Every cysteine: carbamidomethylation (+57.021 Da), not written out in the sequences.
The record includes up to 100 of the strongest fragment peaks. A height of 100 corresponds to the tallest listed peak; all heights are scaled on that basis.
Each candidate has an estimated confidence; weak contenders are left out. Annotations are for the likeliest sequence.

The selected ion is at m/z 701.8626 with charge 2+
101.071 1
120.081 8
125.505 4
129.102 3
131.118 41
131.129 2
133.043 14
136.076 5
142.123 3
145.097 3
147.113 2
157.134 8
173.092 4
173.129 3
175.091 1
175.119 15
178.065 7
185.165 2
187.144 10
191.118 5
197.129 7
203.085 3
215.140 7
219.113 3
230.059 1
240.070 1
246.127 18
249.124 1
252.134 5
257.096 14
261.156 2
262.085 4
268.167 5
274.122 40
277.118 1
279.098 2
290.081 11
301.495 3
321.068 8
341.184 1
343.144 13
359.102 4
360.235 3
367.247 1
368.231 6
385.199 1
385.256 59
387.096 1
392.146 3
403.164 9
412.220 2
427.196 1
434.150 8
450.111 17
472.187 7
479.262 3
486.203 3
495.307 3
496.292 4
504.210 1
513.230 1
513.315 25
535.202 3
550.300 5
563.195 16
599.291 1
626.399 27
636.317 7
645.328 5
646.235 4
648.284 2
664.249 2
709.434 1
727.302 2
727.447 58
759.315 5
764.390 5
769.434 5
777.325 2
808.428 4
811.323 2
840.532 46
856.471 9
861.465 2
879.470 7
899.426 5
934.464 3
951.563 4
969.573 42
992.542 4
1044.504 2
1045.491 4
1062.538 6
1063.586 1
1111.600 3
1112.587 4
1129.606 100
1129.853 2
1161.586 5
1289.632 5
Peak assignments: 101.071 imm(Q) | 133.043 imm(C(cam)) | 175.119 y1 | 187.144 int(LT-CO) | 197.129 int(LT-H2O) | 215.140 int(LT) | 246.127 a2 | 262.085 int(CE-CO) | 274.122 b2 | 290.081 int(CE) | 321.068 int(CC) | 367.247 y3-H2O | 368.231 y3-NH3 | 385.256 y3 | 403.164 int(CEL) | 434.150 b3 | 450.111 int(CCE) | 495.307 y4-H2O | 496.292 y4-NH3 | 504.210 int(CELT) | 513.315 y4 | 535.202 a4 | 563.195 b4 | 626.399 y5 | 636.317 y10-H2O 2+ | 645.328 y10 2+ | 709.434 y6-H2O | 727.447 y6 | 759.315 b6-H2O | 777.325 b6 | 840.532 y7 | 951.563 y8-H2O | 969.573 y8 | 1111.600 y9-H2O | 1112.587 y9-NH3 | 1129.606 y9 | 1289.632 y10
Top candidate: LCCELTLQPLR
Estimated confidence: confident, 99%
Modifications: only the fixed ones
Molecular formula: C59H103N17O18S2
Error: -0.1 ppm
Cleavages seen: 9 of 10
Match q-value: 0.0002
Protein: Uroporphyrinogen decarboxylase (UROD, A0A8V1AC82)
Protein positions: 159-169
Neutral mass: 1401.711 Da

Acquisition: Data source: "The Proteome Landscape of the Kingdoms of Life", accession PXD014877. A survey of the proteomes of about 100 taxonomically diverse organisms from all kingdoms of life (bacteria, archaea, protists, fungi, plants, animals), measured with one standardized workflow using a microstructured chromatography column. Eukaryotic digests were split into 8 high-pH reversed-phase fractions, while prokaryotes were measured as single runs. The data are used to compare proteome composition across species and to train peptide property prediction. Conditions of this sample: organism: Gallus gallus; fraction: high-pH fraction 7. The digest was prepared with trypsin. Which instrument and fragmentation? Q Exactive and HCD.